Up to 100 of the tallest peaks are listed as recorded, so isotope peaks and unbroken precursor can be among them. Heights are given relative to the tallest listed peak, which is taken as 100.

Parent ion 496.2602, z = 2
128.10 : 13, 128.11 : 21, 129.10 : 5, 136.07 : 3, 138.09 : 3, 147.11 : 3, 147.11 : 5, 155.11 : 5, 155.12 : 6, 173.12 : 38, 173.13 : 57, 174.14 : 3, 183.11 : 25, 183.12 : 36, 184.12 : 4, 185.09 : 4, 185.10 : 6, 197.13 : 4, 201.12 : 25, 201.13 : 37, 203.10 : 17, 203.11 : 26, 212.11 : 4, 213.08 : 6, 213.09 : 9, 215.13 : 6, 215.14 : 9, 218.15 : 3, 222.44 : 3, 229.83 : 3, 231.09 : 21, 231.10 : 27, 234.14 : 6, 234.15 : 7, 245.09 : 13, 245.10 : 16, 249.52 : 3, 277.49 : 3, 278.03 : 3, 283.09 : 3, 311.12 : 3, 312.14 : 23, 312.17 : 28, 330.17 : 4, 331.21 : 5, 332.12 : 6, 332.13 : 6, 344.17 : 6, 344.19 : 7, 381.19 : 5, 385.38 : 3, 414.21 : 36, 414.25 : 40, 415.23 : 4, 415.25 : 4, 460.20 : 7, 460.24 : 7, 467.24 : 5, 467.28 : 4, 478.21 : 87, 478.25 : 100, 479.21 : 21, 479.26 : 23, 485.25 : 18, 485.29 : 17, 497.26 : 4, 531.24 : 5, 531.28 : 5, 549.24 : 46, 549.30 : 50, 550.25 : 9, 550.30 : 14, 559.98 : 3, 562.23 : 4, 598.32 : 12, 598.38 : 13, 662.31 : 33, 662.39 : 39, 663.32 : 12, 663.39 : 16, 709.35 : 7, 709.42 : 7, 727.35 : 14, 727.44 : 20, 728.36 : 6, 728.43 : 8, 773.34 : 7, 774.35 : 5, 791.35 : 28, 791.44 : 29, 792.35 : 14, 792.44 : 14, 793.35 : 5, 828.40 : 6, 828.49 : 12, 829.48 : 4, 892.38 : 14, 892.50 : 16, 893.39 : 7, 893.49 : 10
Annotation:
147.11 y1 +K
234.15 y2 +S
381.19 y3 +M(ox)
478.25 y4 +P
549.30 y5 +A
662.39 y6 +I
791.44 y7 +E
892.50 y8 +T
201.13 b2 +VT
330.17 b3 +E
460.20 y4-18
531.28 y5-18
773.34 y7-18
183.12 b2-18
312.17 b3-18
173.13 a2
479.21 y4 13C
550.25 y5 13C
663.32 y6 13C
792.35 y7 13C
893.39 y8 13C
Putative IDs:
- VTEIAPM(ox)SK (confidence 0.99)
Modified residues: oxidation on M7
Chemical formula: C42H74N10O15S
Monoisotopic mass: 990.5056 Da
Precursor mass error: +0.3 ppm
Precursor neutral mass: 990.506 Da

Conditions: The proteins had been digested by trypsin. Mass spectrometer used: Orbitrap Fusion Lumos. Expect fragment mass errors of up to 0.5 m/z.